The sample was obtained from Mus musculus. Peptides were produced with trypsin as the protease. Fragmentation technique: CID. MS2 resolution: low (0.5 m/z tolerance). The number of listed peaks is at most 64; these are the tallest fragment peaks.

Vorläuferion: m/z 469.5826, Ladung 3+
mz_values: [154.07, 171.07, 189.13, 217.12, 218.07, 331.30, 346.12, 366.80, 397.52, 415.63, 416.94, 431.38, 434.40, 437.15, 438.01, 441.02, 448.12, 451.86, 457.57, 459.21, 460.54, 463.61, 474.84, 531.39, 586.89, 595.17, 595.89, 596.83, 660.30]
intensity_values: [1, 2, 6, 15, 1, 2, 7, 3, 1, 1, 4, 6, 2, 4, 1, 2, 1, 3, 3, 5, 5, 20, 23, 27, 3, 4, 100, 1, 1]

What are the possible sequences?
SEELSEAERK[TMT6plex] [99%]

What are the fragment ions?
y4^2+ 366.80, y5^2+ 431.38, y6^2+ 474.84, y7^2+ 531.39, y8^2+ 595.89, b2 217.12, b3 346.12, b4 459.21, y8-H2O^2+ 586.89, a2 189.13, prec-H2O^3+ 463.61